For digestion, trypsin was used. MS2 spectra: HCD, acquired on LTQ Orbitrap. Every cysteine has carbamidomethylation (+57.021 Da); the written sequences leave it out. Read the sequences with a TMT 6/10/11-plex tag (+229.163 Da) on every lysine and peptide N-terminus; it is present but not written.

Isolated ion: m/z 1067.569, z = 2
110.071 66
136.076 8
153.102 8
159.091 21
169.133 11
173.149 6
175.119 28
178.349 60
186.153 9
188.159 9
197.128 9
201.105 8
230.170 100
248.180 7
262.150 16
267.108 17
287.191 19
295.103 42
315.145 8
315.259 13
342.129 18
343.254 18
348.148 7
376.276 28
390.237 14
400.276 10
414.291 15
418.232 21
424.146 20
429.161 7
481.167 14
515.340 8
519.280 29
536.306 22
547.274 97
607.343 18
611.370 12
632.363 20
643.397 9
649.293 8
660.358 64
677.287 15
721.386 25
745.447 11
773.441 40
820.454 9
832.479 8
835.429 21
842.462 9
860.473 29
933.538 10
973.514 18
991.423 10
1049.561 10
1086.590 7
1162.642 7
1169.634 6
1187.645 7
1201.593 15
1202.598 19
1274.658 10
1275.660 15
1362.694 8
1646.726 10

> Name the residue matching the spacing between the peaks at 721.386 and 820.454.
Taking the difference yields 99.068, in agreement with valine (V), residue mass 99.068.

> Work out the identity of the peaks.
230.17: intact tag, 287.19: b1, 342.13: int PED, 376.28: y1, 390.24: a2, 418.23: b2, 429.16: int SPED, 519.28: a3, 536.31: y2, 547.27: b3, 607.34: y3, 632.36: a4, 660.36: b4, 721.39: y4, 745.45: a5, 773.44: b5, 820.45: y5, 832.48: a6, 842.46: b6-H2O, 860.47: b6, 933.54: y6, 1201.59: b9, 1202.60: b9 isotope, 1274.66: y9, 1275.66: y9 isotope

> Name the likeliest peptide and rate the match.
GMELLSPEDLVNACK
Certainty: 99%

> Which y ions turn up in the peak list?
y1, y2, y3, y4, y5, y6 and y9.

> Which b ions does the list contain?
b1, b2, b3, b4, b5, b6 and b9.